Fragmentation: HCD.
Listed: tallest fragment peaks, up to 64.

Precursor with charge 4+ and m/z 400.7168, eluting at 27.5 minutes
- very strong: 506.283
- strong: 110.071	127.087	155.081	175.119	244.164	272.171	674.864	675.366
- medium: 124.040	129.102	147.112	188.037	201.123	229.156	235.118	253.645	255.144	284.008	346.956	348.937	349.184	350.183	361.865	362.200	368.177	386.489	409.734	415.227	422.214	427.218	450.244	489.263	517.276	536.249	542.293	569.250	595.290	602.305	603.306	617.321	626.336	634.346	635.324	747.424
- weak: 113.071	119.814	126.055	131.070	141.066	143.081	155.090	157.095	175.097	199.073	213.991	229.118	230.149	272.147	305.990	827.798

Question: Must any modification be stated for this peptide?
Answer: Negative.

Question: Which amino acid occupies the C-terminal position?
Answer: It is arginine (R).

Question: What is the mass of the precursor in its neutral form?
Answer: Neutral mass: 1598.838 Da; formula: (m/z − 1.00728) × 4.

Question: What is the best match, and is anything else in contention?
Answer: PGPPPAHGAALQPHPR - 0.99

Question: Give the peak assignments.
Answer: immonium H 110.071 | a(2) 127.087 | internal AA 143.081 | b(2) 155.081 | y(1) 175.119 | internal PH 235.118 | y(4)++ 253.645 | y(2)-NH3 255.144 | y(2) 272.171 | b(4) 349.184 | y(10)+++ 361.865 | y(14)++++ 362.200 | y(7)++ 409.734 | b(10)++ 427.218 | y(13)+++ 450.244 | y(4) 506.283 | b(6) 517.276 | y(10)++ 542.293 | y(12)++ 626.336 | y(5) 634.346 | y(13)++ 674.864 | y(13)++ 13C 675.366 | y(6) 747.424